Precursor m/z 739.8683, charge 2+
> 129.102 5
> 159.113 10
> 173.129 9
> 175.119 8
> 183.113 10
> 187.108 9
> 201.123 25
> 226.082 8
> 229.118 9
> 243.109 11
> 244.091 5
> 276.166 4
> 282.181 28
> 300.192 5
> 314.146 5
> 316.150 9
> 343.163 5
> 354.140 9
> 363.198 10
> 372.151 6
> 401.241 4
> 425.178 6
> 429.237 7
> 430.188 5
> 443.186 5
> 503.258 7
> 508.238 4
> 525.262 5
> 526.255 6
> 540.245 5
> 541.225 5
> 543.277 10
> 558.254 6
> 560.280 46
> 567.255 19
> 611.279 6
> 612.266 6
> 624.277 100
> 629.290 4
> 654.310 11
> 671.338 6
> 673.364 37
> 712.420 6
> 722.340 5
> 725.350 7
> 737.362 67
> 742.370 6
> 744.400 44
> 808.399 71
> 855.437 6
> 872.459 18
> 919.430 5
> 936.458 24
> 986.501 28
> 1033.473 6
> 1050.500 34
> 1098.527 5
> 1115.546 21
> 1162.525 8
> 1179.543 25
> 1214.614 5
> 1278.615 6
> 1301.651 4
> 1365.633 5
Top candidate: ISVENQALGGM[+15.9949]STR
Estimated confidence: 99%
Theoretical neutral mass: 1477.7195 Da; Share of listed intensity explained: 92%; Bonds covered: 12 of 13; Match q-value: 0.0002; Source protein: Lipolytic enzyme, G-D-S-L family (PBR_1745, D8DYC4); Taxon: Segatella baroniae
Fragment assignments:
y(6)	624.28
y(8)	808.40
y(7)	737.36
y(6)-CH4SO	560.28
y(8)-CH4SO	744.40
y(7)-CH4SO	673.36
y(10)	1050.50
y(10)-CH4SO	986.50
b(3)-H2O	282.18
y(11)	1179.54
b(2)	201.12
y(9)	936.46
y(11)-CH4SO	1115.55
y(5)	567.26
y(9)-CH4SO	872.46
b(6)-NH3	654.31
int NQ	243.11
b(2)-H2O	183.11
y(3)	363.20
b(5)	543.28
int SV-CO	159.11
int SVE	316.15
int SV	187.11
int ENQ-H2O	354.14
a(2)	173.13
int VE	229.12
y(11)-NH3	1162.53
int EN-H2O	226.08
y(1)	175.12
b(7)-NH3	725.35
y(5)-CH4SO	503.26
b(4)	429.24
y(10)-NH3	1033.47
b(7)	742.37
b(6)	671.34
y(12)	1278.62
int ENQ	372.15
b(5)-NH3	526.26
y(12)-CH4SO	1214.61
b(11)-H2O	1098.53
int NQA	314.15
int EN	244.09
int VEN	343.16
y(9)-NH3	919.43
int ENQA	443.19
b(5)-H2O	525.26
y(13)	1365.63
b(3)	300.19
y(2)	276.17
y(13)-CH4SO	1301.65
a(4)	401.24

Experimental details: This one is from Segatella baroniae B14. The sample: strain: B14; material: cells; medium: M2-B. The proteins were cleaved with trypsin. The mass spectrometer used was Q Exactive HF, with HCD as the fragmentation method.